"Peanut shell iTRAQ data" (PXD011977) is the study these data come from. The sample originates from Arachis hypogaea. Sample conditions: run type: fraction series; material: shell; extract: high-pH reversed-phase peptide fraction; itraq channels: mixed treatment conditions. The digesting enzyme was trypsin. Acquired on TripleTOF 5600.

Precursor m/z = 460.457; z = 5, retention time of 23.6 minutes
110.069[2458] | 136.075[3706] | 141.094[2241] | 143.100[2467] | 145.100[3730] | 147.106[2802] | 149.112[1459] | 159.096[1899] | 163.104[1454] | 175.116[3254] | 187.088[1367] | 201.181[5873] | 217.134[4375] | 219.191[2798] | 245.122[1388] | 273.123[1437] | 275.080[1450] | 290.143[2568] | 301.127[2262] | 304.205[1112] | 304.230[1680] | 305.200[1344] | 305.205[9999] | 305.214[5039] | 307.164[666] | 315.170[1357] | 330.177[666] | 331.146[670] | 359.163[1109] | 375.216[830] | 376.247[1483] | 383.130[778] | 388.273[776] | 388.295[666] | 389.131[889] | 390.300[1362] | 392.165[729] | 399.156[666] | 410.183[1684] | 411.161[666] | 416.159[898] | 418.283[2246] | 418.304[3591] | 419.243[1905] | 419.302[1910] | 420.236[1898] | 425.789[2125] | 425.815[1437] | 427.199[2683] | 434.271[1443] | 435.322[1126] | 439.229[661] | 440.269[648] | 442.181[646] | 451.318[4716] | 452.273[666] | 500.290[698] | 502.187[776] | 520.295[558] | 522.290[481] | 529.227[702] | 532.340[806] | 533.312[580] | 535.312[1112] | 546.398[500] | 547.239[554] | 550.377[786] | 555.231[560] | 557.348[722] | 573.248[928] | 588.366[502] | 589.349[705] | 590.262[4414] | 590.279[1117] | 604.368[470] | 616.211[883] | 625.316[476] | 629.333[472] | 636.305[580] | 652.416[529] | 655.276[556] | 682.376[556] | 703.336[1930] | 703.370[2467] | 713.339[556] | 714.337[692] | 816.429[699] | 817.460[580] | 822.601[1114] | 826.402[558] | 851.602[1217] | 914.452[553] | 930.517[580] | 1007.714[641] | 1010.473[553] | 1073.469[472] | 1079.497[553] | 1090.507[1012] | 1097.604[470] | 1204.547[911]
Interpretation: (+304.21)-LK(+304.21)PFNC(+57.02)NLLYHDR
P(correct): 0.99
Elemental formula: C90[13C]14H164N28[15N]2O26S; Explained intensity: 23%; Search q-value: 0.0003; Protein: Formate dehydrogenase, mitochondrial (Ahy_A05g022553, A0A444Z225); Protein positions: 215-227; Measured neutral mass: 2297.249 Da; Order not shown by the fragments: K2-F4, C6-N7
Labelled peaks: {"175.116": "y1", "290.143": "y2", "427.199": "y3", "590.262": "y4", "703.336": "y5", "816.429": "y6", "1090.507": "y8", "1204.547": "y9", "418.304": "b1", "273.123": "y2-NH3", "410.183": "y3-NH3", "573.248": "y4-NH3", "1073.469": "y8-NH3", "390.300": "a1", "822.601": "a2", "110.069": "Imm-H", "136.075": "Imm-Y"}